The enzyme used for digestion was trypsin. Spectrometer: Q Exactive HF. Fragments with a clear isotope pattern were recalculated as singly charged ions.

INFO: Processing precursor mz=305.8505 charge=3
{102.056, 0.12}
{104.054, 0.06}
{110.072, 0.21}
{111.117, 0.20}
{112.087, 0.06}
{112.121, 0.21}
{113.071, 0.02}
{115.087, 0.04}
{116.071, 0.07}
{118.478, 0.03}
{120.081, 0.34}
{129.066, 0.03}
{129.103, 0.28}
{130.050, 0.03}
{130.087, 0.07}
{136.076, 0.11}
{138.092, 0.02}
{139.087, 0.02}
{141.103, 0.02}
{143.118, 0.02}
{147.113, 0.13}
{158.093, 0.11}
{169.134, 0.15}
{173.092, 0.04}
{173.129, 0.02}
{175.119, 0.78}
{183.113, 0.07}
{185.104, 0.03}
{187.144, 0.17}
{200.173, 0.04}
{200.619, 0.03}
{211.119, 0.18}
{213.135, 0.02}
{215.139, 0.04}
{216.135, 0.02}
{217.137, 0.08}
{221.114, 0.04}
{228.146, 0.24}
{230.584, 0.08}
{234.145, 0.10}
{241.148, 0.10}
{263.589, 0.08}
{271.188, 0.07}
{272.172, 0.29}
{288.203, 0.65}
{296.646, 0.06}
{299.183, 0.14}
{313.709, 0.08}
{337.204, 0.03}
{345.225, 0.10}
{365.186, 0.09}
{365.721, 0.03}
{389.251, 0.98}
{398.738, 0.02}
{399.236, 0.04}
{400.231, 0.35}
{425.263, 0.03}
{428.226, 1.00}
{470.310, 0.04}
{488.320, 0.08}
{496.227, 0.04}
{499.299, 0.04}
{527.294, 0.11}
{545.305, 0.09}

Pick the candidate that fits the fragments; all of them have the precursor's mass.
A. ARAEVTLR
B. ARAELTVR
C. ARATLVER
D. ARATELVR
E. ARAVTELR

The answer is A. Series b and y, matched ions: 8 for A, 5 for B, 5 for C, 5 for D and 5 for E.

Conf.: 99%
Peak annotations:
175.119  y1
288.203  y2
389.251  y3
488.320  y4
228.146  b2
299.183  b3
428.226  b4
527.294  b5
158.093  y1-NH3
470.310  y4-H2O
211.119  b2-NH3
271.188  a3
400.231  a4
499.299  a5
187.144  internal-TL-CO
215.139  internal-TL
102.056  Imm-E
112.087  Imm-R-NH3